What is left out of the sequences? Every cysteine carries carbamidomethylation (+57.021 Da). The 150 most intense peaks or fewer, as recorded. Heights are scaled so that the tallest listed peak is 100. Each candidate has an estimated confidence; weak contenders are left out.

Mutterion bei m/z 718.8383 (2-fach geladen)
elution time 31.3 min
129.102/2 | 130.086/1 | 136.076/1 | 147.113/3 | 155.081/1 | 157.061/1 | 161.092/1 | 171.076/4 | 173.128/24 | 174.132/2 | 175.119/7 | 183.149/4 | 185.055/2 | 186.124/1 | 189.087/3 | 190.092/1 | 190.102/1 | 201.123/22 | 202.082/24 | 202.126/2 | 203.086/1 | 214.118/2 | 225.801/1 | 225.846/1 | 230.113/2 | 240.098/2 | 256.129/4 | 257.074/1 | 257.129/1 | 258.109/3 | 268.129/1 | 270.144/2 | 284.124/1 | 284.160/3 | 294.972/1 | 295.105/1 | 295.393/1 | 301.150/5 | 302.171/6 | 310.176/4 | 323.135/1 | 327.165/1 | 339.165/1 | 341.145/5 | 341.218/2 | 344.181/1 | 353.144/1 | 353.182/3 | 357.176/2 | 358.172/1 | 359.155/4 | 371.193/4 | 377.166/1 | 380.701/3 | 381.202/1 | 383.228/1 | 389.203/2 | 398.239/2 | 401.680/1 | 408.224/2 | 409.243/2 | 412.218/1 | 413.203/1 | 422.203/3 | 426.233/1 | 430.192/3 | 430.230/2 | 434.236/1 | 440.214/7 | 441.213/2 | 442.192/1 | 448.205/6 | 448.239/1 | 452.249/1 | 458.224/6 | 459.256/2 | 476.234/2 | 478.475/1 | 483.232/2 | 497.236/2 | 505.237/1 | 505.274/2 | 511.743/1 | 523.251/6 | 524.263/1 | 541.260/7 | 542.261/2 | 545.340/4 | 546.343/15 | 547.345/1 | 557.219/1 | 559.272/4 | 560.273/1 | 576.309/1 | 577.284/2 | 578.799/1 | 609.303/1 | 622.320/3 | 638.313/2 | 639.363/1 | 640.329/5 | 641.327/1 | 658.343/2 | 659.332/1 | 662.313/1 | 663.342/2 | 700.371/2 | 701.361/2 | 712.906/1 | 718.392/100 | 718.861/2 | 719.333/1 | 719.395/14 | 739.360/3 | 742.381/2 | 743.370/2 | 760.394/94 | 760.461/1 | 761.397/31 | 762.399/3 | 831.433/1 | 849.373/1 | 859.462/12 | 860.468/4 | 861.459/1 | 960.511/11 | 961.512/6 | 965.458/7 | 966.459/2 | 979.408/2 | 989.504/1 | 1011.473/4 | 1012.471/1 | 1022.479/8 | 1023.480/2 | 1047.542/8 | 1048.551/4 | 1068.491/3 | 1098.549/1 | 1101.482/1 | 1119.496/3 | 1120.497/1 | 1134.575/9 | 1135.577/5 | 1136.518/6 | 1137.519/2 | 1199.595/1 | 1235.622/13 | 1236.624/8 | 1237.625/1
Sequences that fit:
#1 SNVNGPETNDVYK, 99%
PTMs: none
Mass error: +2.9 ppm
Matched intensity: 12%
Bonds covered: 9 of 12
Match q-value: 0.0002
Precursor neutral mass: 1435.662 Da
What each peak is: y1-H2O = 129.102, y1-NH3 = 130.086, immonium Y = 136.076, y1 = 147.113, b2-NH3 = 185.055, b2 = 202.082, b2 iso1 = 203.086, b3-NH3 = 284.124, b3 = 301.150, y2 = 310.176, y3 = 409.243, y8++ = 483.232, y9++ = 511.743, y5 = 638.313, y6 = 739.360, y8 = 965.458, y8 iso1 = 966.459, y9 = 1022.479, y9 iso1 = 1023.480, y10-NH3 = 1119.496, y10-NH3 iso1 = 1120.497, y10 = 1136.518, y10 iso1 = 1137.519
Likely also present: TVTSSTVPSAATSAR [z=2] - y1 = 175.119, b2 = 201.123, b3 = 302.171, b4 = 389.203, y4 = 434.236, b5 = 476.234, y5 = 505.274, y6 = 576.309, b6 = 577.284, y7 = 663.342, y8 = 760.394, y9 = 859.462, y10 = 960.511, y11 = 1047.542, y12 = 1134.575, y13 = 1235.622

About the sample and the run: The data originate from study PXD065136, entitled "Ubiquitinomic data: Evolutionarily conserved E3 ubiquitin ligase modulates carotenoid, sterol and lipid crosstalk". The sample was taken from Phaffia rhodozyma. Recorded for this sample: strain: CBS 6938; genotype: wild type; material: cells; time: 12 h culture; extract: K-ε-GG ubiquitin remnant peptide enrichment. The protein sample was treated with trypsin for digestion. Fragmentation was carried out by HCD, with Q Exactive HF-X as the instrument.